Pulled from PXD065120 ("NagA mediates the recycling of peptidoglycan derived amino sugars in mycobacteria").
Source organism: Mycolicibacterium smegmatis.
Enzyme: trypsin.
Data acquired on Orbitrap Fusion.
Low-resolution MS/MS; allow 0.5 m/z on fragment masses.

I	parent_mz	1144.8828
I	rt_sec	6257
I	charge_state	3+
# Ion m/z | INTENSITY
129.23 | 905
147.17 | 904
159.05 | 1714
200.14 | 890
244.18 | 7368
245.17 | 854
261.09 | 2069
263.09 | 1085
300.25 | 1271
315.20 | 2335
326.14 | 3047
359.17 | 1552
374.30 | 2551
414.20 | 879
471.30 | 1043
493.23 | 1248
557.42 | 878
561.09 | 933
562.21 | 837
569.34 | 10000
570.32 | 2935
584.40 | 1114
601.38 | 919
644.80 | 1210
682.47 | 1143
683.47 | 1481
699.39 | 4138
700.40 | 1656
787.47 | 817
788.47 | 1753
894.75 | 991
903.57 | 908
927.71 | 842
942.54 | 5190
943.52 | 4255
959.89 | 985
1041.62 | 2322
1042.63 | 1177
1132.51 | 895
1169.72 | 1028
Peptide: GLDQM[Oxidation]KVDADAAGADM[Oxidation]DDILWQVPYLPIDPK [fairly high, 90%]
Mods: oxidation on M5 and oxidation on M16
Molecular formula: C151H234N36O51S2
Theoretical neutral mass: 3431.6265 Da
Mass error: +0.0 ppm
Matched intensity: 52%
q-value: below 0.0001
Fragment matches: {"y1": 147.17, "y2": 244.18, "y3": 359.17, "y5": 569.34, "y6": 682.47, "y8": 942.54, "y9": 1041.62, "y10": 1169.72, "b4": 414.20, "b7": 788.47, "b8": 903.57, "b13²⁺": 644.80, "b21²⁺ or a11": 1132.51, "imm(W)": 159.05, "y5 iso1": 570.32, "y9 iso1": 1042.63}